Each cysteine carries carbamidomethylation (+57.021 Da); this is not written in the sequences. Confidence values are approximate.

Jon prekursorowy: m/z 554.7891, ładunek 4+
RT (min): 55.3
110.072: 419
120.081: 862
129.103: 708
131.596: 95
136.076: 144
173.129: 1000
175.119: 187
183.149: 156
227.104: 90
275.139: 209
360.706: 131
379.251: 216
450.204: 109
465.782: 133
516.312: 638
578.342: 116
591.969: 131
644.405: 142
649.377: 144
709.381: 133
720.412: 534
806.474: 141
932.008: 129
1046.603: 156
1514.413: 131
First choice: TVLEHYALEDDPLAAFKQR
ID confidence: strong, 90%
Modifications: none; Elemental formula: C100H154N26O31; Mass error: -0.0 ppm; Explained intensity: 54%; Organism: Homo sapiens; Measured neutral mass: 2215.127 Da; Order not fixed by the main ion series: T1-E4, H5-D11, P12-L13, F16-Q18
Peak identities: Imm-H (110.072); Imm-F (120.081); Imm-Y (136.076); a2+ (173.129); y1+ (175.119); y8++ (465.782); y4+ (578.342); y15+++ (591.969); y5+ (649.377); y6+ (720.412)

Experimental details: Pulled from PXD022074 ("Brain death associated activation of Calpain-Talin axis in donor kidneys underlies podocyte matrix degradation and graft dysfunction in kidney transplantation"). This sample is of Homo sapiens origin. Conditions of this sample: run type: fraction series; material: kidney cortex biopsy, pooled; fraction: gel slice 16. The proteins had been digested by trypsin. Spectra were acquired on Q Exactive HF.